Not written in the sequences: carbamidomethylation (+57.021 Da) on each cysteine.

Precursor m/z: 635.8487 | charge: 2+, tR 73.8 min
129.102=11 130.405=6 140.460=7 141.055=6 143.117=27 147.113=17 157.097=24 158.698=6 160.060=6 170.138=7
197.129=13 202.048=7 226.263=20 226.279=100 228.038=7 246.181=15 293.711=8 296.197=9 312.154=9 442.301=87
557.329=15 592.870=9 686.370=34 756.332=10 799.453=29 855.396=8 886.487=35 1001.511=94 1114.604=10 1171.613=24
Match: VGLN[Deamidated]SIEDPVVK
Certainty: 99%
Chemical formula: C56H95N13O20; Theoretical neutral mass: 1269.6816 Da; Mass error: +1.0 ppm; Intensity explained: 64%; Bond coverage: 10 of 11; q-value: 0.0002; Protein match: Photosystem II protein PSBR, chloroplastic (PSBR, A0A2K3DMP5); Taxon: Chlamydomonas reinhardtii; Residues whose order the peaks leave open: P9-V10
Annotated peaks: y9 (1001.511), y4 (442.301), y8 (886.487), y6 (686.370), y7 (799.453), b2 (157.097), y11 (1171.613), y1 (147.113), y2 (246.181), y5 (557.329), PV internal (197.129), a2 (129.102), y10 (1114.604), PVV internal (296.197), DPV internal (312.154)

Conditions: The study's record names Synechocystis sp. PCC 6803 and Chlamydomonas reinhardtii. Recorded for this sample: extract: co-immunoprecipitation eluate, in-gel trypsin digest. Digested with trypsin. Note that fragmentation was by HCD.